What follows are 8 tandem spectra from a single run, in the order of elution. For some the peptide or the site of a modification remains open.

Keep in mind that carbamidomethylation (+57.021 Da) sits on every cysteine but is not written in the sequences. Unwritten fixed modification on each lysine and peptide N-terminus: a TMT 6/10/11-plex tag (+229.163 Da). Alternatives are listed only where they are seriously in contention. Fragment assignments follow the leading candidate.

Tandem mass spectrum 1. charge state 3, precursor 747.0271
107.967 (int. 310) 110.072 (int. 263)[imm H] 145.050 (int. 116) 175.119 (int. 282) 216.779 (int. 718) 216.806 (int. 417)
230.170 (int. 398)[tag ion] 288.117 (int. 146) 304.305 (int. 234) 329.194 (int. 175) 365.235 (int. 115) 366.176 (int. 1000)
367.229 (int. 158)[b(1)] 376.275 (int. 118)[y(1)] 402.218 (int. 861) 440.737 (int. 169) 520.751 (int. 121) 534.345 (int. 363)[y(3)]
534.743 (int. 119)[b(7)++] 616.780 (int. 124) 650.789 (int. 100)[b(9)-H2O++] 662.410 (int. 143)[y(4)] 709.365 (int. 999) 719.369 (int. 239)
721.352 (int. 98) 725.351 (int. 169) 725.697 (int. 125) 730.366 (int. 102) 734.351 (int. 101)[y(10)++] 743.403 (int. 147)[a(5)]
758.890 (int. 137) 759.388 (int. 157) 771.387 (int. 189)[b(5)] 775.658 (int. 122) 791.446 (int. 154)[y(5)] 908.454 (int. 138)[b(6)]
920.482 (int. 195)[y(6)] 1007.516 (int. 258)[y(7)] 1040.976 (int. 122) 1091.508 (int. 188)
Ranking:
#1 HSGPYHCYSEEQGTK selected as M+1 (99%)
Modifications: only the fixed ones
Intensity explained: 28%
Bond coverage: 10 of 14
Order not shown by the fragments: S2-Y5, G13-T14

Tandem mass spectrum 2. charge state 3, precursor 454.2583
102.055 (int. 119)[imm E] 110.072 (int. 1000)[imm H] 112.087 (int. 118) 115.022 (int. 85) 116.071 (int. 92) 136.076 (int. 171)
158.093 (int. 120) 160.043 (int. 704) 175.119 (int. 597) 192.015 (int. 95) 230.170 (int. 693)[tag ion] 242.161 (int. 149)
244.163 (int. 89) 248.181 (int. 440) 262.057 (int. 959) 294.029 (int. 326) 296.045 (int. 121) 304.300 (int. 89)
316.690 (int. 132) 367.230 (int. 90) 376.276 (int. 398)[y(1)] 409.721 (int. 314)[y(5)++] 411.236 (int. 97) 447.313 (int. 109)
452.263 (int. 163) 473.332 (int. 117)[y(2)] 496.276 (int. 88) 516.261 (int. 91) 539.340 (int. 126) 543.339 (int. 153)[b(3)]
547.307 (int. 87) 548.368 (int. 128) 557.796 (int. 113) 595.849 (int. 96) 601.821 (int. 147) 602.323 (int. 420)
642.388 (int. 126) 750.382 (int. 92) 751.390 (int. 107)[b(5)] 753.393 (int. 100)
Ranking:
#1 IAEGEHPK + a sodium ion in place of a proton (+21.982 Da) (site open) (30%)
#2 other (70%)

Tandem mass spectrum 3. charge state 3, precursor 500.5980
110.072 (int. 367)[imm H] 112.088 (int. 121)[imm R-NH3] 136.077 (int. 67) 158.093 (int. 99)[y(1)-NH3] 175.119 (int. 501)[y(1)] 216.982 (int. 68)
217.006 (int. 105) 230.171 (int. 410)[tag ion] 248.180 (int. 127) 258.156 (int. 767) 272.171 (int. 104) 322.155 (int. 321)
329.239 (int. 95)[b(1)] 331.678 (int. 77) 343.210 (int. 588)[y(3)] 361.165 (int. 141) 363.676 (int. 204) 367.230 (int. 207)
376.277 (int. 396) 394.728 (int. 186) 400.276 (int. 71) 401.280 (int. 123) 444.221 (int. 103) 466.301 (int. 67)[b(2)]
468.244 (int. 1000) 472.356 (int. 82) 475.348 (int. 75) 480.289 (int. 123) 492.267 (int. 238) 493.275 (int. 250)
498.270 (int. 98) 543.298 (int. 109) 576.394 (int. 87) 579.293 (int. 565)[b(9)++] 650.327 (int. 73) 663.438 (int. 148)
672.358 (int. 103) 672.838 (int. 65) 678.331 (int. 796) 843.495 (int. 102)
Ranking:
#1 VHLAEPSGDPAR, carrying a sodium ion in place of a proton (+21.982 Da) at an undetermined site (25%)
#2 other (75%)

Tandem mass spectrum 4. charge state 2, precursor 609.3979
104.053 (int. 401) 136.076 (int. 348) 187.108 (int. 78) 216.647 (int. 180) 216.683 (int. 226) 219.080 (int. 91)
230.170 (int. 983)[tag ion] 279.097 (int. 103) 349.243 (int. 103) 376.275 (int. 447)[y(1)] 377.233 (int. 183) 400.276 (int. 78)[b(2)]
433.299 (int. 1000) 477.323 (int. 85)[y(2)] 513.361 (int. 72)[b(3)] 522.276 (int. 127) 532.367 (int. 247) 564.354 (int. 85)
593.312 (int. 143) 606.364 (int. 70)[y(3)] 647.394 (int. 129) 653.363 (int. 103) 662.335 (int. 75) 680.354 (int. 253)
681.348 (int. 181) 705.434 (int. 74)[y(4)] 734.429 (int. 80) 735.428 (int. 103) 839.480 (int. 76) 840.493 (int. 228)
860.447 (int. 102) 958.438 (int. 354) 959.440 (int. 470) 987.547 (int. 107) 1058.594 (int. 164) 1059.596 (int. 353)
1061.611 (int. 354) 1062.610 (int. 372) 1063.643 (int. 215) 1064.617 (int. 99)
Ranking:
#1 GILVQ(+0.98)TK (50%)
#2 GILDTLK (10%)
#3 GLLSELK (10%)
#4 GLLESLK (5%)
#5 other (25%)
Different peptides fit this precursor.

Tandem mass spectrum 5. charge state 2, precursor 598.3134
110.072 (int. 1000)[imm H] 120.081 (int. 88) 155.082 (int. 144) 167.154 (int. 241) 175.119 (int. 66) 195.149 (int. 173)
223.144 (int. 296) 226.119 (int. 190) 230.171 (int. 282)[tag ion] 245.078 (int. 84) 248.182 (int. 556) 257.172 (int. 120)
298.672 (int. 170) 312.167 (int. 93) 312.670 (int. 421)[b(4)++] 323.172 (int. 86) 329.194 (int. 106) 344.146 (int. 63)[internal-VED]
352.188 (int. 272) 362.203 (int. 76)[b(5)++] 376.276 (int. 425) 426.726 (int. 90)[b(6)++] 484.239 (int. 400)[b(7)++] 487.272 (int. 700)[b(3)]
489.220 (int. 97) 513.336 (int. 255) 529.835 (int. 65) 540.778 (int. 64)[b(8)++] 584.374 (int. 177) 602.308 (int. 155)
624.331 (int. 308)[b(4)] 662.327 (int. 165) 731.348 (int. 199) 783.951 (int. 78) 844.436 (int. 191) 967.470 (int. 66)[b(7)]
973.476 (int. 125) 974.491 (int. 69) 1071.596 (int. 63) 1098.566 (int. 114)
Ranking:
#1 AADHVEDLP (95%)
Modifications: only the fixed ones
Intensity explained: 42%
Bond coverage: 6 of 8
Specificity: one end was not made by the enzyme
Order not shown by the fragments: A1-D3

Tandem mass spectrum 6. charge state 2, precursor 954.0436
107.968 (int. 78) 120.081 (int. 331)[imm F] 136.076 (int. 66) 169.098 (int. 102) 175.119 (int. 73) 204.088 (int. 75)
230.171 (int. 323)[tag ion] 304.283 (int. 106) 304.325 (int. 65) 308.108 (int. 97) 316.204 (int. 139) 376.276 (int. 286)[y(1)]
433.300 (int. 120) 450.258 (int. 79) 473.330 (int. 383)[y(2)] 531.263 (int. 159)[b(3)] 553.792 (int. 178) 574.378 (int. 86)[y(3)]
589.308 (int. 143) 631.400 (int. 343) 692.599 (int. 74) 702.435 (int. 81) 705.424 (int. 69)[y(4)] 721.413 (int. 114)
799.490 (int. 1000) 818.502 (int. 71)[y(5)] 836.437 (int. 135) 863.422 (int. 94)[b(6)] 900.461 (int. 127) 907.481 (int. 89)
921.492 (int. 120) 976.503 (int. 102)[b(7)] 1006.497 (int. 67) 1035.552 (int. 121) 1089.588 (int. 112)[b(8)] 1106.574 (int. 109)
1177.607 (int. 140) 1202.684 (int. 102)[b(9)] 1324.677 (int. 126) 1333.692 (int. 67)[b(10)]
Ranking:
#1 ADDGFQLLLMTPK (99%)
Modifications: only the fixed ones
Intensity explained: 36%
Bond coverage: 8 of 12
Order not shown by the fragments: A1-D3, G4-Q6

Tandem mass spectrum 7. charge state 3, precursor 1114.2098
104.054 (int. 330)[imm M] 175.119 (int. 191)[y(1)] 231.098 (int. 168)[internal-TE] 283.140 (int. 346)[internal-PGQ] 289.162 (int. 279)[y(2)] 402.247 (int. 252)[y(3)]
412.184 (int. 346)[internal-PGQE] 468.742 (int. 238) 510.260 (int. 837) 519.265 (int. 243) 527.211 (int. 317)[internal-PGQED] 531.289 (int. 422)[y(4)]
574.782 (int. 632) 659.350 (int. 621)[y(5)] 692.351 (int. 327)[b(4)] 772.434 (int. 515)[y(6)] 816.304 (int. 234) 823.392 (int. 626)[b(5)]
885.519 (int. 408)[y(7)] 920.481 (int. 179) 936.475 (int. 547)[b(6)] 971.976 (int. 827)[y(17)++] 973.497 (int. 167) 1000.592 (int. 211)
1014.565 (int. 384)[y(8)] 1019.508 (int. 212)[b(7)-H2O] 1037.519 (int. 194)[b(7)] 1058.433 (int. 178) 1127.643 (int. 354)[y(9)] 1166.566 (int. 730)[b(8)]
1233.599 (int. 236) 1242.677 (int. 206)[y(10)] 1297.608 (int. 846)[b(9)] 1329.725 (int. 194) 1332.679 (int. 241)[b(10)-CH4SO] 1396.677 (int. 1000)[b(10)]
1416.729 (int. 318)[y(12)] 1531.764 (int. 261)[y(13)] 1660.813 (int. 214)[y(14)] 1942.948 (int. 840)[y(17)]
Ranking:
#1 VM(+15.99)SEMLTEMVPGQEDSSDLELLQELNR selected as M+2 (95%)
Modifications: oxidation on M2
Intensity explained: 79%
Bond coverage: 20 of 26
Order not shown by the fragments: V1-E4, P11-Q13

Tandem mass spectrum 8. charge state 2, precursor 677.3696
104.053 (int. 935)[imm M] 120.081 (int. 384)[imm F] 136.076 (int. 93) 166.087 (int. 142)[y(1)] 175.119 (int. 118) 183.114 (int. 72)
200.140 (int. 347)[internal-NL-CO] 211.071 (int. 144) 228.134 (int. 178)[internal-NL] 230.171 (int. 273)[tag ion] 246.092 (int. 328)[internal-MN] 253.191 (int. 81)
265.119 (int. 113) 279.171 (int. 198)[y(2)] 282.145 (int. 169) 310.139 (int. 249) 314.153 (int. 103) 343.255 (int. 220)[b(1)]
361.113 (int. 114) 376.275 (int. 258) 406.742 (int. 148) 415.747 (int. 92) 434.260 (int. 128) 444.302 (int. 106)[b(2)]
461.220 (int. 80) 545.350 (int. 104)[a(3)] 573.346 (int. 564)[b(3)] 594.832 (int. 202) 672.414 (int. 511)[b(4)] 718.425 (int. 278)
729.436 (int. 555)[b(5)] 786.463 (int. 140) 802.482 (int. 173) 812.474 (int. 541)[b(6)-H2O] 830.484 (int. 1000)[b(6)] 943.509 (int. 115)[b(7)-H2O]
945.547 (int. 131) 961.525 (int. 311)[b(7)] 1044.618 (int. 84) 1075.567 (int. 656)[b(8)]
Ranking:
#1 ITEVGTMNLF (50%)
#2 LTEVGTMNIF (50%)
Leucine and isoleucine cannot be told apart here.

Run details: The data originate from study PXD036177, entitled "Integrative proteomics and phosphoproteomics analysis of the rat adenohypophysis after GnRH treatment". The biological material was derived from Rattus norvegicus. Experimental condition: material: adenohypophysis; multiplexed conditions: negative control and GnRH (gonadorelin) treated. The sample was digested using trypsin. The measurements used Q Exactive HF as the mass spectrometer and HCD for fragmentation.